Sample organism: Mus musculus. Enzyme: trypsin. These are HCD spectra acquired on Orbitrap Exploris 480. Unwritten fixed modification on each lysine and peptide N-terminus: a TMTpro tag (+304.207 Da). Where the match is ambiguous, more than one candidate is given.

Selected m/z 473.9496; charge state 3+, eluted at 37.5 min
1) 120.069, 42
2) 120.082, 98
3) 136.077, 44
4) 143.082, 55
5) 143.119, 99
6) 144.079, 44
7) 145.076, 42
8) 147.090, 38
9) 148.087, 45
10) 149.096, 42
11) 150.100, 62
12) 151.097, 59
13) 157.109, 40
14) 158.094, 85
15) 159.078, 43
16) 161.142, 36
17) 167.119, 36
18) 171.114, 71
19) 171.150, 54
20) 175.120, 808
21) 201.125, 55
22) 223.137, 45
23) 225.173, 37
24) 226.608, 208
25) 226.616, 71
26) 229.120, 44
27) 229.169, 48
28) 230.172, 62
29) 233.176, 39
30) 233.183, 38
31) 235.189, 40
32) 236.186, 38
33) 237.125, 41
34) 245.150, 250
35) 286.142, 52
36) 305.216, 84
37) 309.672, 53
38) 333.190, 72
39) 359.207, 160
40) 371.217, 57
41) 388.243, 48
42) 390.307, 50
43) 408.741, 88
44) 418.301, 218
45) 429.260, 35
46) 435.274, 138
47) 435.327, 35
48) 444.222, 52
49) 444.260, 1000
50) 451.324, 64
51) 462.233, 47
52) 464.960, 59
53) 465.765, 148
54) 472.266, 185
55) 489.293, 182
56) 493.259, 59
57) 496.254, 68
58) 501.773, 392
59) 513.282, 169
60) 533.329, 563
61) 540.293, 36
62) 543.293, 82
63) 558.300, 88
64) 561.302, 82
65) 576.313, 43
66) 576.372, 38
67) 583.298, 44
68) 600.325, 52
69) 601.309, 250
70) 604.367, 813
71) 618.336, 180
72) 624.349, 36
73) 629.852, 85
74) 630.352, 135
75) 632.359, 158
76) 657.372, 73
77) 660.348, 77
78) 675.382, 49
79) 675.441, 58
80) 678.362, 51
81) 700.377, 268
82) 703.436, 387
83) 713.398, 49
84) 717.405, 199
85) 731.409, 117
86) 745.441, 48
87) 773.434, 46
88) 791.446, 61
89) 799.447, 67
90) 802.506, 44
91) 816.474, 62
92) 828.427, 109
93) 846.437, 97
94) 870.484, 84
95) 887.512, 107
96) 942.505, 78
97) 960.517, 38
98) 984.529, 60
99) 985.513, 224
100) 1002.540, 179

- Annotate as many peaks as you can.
  157.11: y(1)-18 | 158.09: y(1)-17 | 175.12: y(1) | 245.15: y(4)^2+ | 286.14: internal SPT | 305.22: tag ion | 390.31: a(1) | 418.30: b(1) | 444.26: y(8)^2+ | 472.27: y(4)-17 | 489.29: y(4) | 493.26: y(9)-17^2+ | 501.77: y(9)^2+ | 533.33: b(2) | 870.48: y(8)-17 | 887.51: y(8) | 984.53: y(9)-18 | 985.51: y(9)-17 | 1002.54: y(9)

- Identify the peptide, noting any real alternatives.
  1. LDSPTLSRAR, 0.95

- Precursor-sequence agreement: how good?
  Calculation gives m/z 473.9461, hence an error of +7.3 ppm.

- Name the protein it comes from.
  Sodium/hydrogen exchanger 1 (Slc9a1, Q61165), residues 695 to 704.

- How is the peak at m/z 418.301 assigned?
  The ion b(1) accounts for m/z 418.301: the first residue (L), charge 1+.

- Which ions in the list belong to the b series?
  b1 and b2.